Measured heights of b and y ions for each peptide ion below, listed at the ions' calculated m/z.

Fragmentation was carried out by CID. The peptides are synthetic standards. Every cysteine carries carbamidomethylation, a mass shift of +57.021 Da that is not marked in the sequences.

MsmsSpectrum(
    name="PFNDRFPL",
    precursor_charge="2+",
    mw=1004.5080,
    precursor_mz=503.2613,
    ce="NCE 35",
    data=[(761.394,999,"y6"),(437.714,899,"b7++"),(777.368,400,"b6"),(229.155,260,"y2"),(245.128,260,"b2"),(908.462,210,"y7"),(647.351,120,"y5"),(532.324,110,"y4"),(474.198,90,"b4"),(630.299,90,"b5"),(359.171,70,"b3"),(376.223,60,"y3"),(874.421,60,"b7"),(389.188,50,"b6++"),(381.201,40,"y6++"),(454.735,40,"y7++")]
)

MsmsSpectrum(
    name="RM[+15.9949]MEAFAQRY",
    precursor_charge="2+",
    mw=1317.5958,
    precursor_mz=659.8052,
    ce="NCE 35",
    data=[(537.278,999,"y4"),(569.268,828,"b9++"),(755.383,731,"y6"),(564.227,244,"b4"),(782.332,171,"b6"),(853.370,171,"b7"),(1015.467,171,"y8"),(981.428,122,"b8"),(1162.502,122,"y9"),(635.264,97,"b5"),(684.346,73,"y5"),(884.426,73,"y7"),(338.182,49,"y2"),(466.241,49,"y3"),(304.144,24,"b2"),(427.188,24,"b7++"),(435.184,24,"b3")]
)

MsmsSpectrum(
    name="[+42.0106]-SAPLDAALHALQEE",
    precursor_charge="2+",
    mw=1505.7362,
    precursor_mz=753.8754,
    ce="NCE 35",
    data=[(1102.589,999,"b11"),(1230.648,809,"b12"),(680.349,689,"b13++"),(551.798,270,"b11++"),(405.162,240,"y3"),(653.836,200,"y12++"),(989.505,190,"b10"),(277.103,160,"y2"),(918.468,150,"b9"),(615.828,130,"b12++"),(689.354,110,"y13++"),(668.325,100,"b7"),(726.342,100,"y6"),(781.409,70,"b8"),(495.256,50,"b10++"),(518.246,50,"y4"),(589.283,50,"y5"),(597.288,50,"b6"),(839.426,50,"y7"),(910.463,40,"y8"),(459.738,30,"b9++"),(1359.690,30,"b13"),(981.500,20,"y9"),(1096.527,20,"y10"),(411.224,10,"b4")]
)

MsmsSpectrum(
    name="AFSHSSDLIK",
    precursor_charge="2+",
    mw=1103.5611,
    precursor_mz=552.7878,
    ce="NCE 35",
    data=[(443.735,999,"y8++"),(662.372,444,"y6"),(886.463,389,"y8"),(400.219,333,"y7++"),(732.295,278,"b7"),(958.463,278,"b9"),(373.281,222,"y3"),(517.269,222,"y9++"),(799.431,222,"y7"),(845.379,166,"b8"),(575.340,111,"y5"),(530.236,55,"b5")]
)

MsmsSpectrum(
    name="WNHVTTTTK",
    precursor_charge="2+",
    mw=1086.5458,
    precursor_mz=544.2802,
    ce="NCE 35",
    data=[(394.219,999,"y7++"),(787.431,829,"y7"),(650.372,430,"y6"),(551.304,330,"y5"),(438.188,240,"b3"),(451.241,230,"y8++"),(301.130,180,"b2"),(420.704,80,"b7++"),(450.256,80,"y4"),(537.257,70,"b4"),(901.474,70,"y8"),(248.160,40,"y2"),(349.208,40,"y3"),(638.305,40,"b5"),(941.448,40,"b8"),(739.352,20,"b6"),(840.400,20,"b7")]
)

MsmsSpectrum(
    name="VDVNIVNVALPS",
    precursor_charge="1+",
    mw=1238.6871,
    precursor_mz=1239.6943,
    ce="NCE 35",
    data=[(1037.599,999,"b10"),(924.515,130,"b9"),(853.478,100,"b8"),(754.409,40,"b7")]
)

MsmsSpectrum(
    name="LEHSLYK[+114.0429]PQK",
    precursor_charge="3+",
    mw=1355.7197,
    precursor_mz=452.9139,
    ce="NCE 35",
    data=[(372.224,999,"y3"),(493.259,819,"b7++"),(622.325,330,"y9++"),(557.804,200,"y8++"),(389.216,140,"y5++"),(605.814,130,"b9++"),(743.372,130,"b6"),(614.362,120,"y4"),(307.685,90,"y4++"),(580.309,80,"b5"),(243.134,70,"b2"),(380.193,40,"b3"),(777.425,40,"y5"),(445.758,30,"y6++"),(541.785,30,"b8++"),(147.113,20,"y1"),(275.171,20,"y2"),(467.225,20,"b4"),(489.274,20,"y7++"),(985.510,20,"b7"),(290.658,10,"b5++")]
)

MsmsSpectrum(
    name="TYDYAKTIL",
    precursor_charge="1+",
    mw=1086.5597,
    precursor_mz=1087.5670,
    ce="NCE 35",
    data=[(956.472,999,"b8"),(843.388,599,"b7"),(614.246,220,"b5"),(742.341,190,"b6"),(380.145,70,"b3"),(474.329,70,"y4"),(708.429,60,"y6"),(543.209,50,"b4"),(545.366,30,"y5"),(823.456,30,"y7")]
)

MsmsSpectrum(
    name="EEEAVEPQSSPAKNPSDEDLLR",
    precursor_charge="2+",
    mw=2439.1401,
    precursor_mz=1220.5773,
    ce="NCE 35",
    data=[(1753.871,999,"y16"),(877.439,988,"y16++"),(944.468,831,"y8"),(1156.056,763,"y21++"),(1354.696,696,"y12"),(645.357,471,"y5"),(1058.511,415,"y9"),(1795.798,359,"b17"),(1441.728,348,"y13"),(1091.535,303,"y20++"),(1528.760,247,"y14"),(1027.013,225,"y19++"),(1496.686,191,"b14"),(991.495,157,"y18++"),(1186.606,146,"y10"),(401.287,135,"y3"),(941.961,123,"y17++"),(1086.459,112,"b10"),(1882.914,112,"y17"),(721.368,90,"y13++"),(1183.511,90,"b11"),(516.314,56,"y4"),(847.416,56,"y7"),(912.395,56,"b8"),(1133.521,56,"b21++"),(764.884,45,"y14++"),(784.336,45,"b7"),(999.427,45,"b9"),(1382.643,45,"b13"),(1656.819,45,"y15"),(1680.771,45,"b16"),(1924.841,45,"b18"),(760.384,34,"y6"),(828.913,34,"y15++"),(962.924,34,"b18++"),(1076.979,34,"b20++"),(388.135,22,"b3"),(677.852,22,"y12++"),(687.283,22,"b6"),(691.825,22,"b13++"),(748.847,22,"b14++"),(840.889,22,"b16++"),(1020.437,22,"b19++"),(1257.643,22,"y11"),(1981.983,22,"y18"),(558.241,11,"b5")]
)

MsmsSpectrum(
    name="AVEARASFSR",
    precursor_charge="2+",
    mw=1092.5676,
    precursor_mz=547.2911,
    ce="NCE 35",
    data=[(397.717,999,"y7++"),(567.289,161,"y5"),(416.719,150,"b8++"),(832.431,140,"b8"),(919.463,118,"b9"),(527.294,107,"b5"),(496.251,86,"y4"),(409.219,75,"y3"),(462.238,75,"y8++"),(175.119,64,"y1"),(511.773,43,"y9++"),(262.151,32,"y2"),(300.155,32,"b3"),(460.235,32,"b9++"),(685.363,32,"b7"),(171.113,21,"b2"),(598.331,21,"b6"),(343.185,11,"b7++"),(371.193,11,"b4"),(723.390,11,"y6"),(923.469,11,"y8")]
)

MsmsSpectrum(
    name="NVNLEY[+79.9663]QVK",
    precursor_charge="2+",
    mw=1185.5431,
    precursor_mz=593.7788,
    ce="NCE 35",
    data=[(973.439,999,"y7"),(746.312,400,"y5"),(859.396,330,"y6"),(617.269,190,"y4"),(214.119,180,"b2"),(441.246,160,"b4"),(487.223,150,"y7++"),(536.757,140,"y8++"),(328.162,130,"b3"),(1040.445,120,"b8"),(570.288,80,"b5"),(374.240,30,"y3"),(813.318,30,"b6"),(246.181,20,"y2"),(430.202,20,"y6++"),(941.376,20,"b7")]
)

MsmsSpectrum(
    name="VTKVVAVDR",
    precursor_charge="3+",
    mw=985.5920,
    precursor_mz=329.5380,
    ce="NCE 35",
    data=[(444.269,999,"y8++"),(389.214,410,"y3"),(393.745,320,"y7++"),(460.251,320,"y4"),(290.146,300,"y2"),(299.700,200,"b6++"),(230.629,170,"y4++"),(264.181,150,"b5++"),(598.392,130,"b6"),(195.111,110,"y3++"),(201.123,110,"b2"),(175.119,100,"y1"),(527.355,90,"b5"),(428.287,70,"b4"),(349.234,50,"b7++"),(406.747,50,"b8++"),(658.388,50,"y6"),(559.320,40,"y5"),(280.164,30,"y5++")]
)

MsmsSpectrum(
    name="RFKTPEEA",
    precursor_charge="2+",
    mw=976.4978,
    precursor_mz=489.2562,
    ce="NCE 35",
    data=[(444.732,999,"b7++"),(445.193,859,"y4"),(380.211,370,"b6++"),(533.319,350,"b4"),(759.415,340,"b6"),(432.272,260,"b3"),(546.241,120,"y5"),(348.140,70,"y3"),(304.177,60,"b2"),(411.206,60,"y7++"),(630.372,50,"b5"),(219.098,40,"y2"),(315.690,40,"b5++"),(674.336,30,"y6"),(821.404,30,"y7"),(888.457,10,"b7")]
)